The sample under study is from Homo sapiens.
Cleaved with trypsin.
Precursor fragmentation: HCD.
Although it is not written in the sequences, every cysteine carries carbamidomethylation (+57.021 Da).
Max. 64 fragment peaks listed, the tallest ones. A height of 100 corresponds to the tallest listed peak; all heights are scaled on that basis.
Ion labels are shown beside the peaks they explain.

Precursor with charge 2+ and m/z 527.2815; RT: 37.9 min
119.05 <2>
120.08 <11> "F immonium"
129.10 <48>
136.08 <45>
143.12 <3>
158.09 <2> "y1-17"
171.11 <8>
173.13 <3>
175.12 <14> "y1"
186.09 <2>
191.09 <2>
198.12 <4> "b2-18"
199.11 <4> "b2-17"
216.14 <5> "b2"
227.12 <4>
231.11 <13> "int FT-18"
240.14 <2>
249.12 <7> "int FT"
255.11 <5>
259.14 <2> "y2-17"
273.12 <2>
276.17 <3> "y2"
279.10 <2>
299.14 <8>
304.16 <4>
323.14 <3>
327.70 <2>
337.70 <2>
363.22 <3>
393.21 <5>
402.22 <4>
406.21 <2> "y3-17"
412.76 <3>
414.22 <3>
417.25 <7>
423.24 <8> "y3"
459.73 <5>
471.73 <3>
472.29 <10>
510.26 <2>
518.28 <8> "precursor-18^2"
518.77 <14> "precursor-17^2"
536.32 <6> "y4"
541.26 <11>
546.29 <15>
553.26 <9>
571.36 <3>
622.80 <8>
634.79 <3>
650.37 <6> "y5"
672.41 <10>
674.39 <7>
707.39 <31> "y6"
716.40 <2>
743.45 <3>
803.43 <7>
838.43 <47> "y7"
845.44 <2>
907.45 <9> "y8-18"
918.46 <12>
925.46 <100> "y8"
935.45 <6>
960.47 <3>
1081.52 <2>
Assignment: KSMGNLFTR
Conf.: 0.99
Modifications: none
Chemical formula: C45H76N14O13S
Theoretical neutral mass: 1052.5437 Da
Mass error: +4.5 ppm
Share of listed intensity explained: 50%
Bonds covered: 8 of 8
Protein match: V-type proton ATPase subunit C 2 (ATP6V1C2, Q8NEY4)
Protein positions: 155-163
Measured neutral mass: 1052.548 Da